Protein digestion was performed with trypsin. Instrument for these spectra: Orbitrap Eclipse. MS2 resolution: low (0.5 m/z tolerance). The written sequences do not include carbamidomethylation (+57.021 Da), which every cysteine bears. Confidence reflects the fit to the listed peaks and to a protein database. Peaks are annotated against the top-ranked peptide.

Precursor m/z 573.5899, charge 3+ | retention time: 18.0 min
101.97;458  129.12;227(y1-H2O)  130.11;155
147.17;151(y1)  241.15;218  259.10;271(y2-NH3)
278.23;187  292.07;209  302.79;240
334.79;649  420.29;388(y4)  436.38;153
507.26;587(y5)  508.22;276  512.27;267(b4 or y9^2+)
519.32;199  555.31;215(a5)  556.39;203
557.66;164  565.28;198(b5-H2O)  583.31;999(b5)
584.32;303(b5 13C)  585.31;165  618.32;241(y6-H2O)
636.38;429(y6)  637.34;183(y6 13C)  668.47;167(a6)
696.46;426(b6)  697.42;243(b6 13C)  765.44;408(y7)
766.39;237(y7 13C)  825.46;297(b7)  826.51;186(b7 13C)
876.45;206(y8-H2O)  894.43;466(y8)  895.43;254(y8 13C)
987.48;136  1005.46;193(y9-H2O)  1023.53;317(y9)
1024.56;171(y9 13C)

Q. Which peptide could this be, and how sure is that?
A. M(ox)LHNAIEEEESGSEK [near certain, 99%]

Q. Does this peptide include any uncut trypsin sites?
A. Zero.

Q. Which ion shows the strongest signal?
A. Ion: b5. m/z: 583.31. Corresponds to the first 5 residues (MLHNA), charge 1+.